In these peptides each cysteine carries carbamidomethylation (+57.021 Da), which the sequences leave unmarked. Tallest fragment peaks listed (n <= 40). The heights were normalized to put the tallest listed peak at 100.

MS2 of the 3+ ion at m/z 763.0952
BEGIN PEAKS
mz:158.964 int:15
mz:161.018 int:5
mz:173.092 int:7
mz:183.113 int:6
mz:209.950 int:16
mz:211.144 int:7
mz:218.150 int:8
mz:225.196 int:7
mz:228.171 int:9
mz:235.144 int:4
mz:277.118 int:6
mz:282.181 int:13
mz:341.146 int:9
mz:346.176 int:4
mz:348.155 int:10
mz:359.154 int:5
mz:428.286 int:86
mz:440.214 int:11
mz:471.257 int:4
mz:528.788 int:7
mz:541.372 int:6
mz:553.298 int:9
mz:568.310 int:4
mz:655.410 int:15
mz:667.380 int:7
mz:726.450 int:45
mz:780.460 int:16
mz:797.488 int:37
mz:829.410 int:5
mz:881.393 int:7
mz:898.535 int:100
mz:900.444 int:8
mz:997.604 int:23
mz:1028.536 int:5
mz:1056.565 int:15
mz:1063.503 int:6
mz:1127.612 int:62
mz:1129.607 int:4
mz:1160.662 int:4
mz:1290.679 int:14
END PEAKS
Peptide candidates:
  VKPDQVIFEAYVTAANLPLAK, probability 99%
Mods: none
Molecular formula: C107H171N25O30
Calculated mass: 2286.2624 Da
Precursor error: +0.6 ppm
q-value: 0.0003
Protein match: 50S ribosomal protein L10e (rpl10e, A0A060HGS7)
Taxon: Nitrososphaera viennensis
Neutral mass: 2286.264 Da
Order not fixed by the main ion series: V1-K2, P3-Q5, F8-E9, P18-L19, A20-K21
Peak assignments:
  898.535 y9
  428.286 y4
  1127.612 b10
  726.450 y7
  797.488 y8
  997.604 y10
  780.460 b7
  1056.565 b9
  655.410 y6
  1290.679 b11
  282.181 int. PLA
  440.214 int. PDQV
  348.155 int. FEA
  553.298 int. PDQVI
  228.171 b2
  341.146 int. PDQ
  218.150 y2
  667.380 b6
  173.092 int. TA
  528.788 b9++
  211.144 b2-NH3
  277.118 int. FE
  541.372 y5
  1160.662 y11
  568.310 b5

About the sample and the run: Material from Nitrososphaera viennensis EN76 was analysed. Sample conditions: strain: EN76; material: membrane fraction; medium: freshwater medium with ammonium chloride and pyruvate; setting: continuous bioreactor culture; extract: n-dodecyl-beta-D-maltoside solubilised membrane proteins, gel bands. The proteins had been digested by trypsin. Mass spectrometer: Q Exactive HF. Peaks come from MaxQuant's processed lists, in which most multiply charged fragments are given as 1+.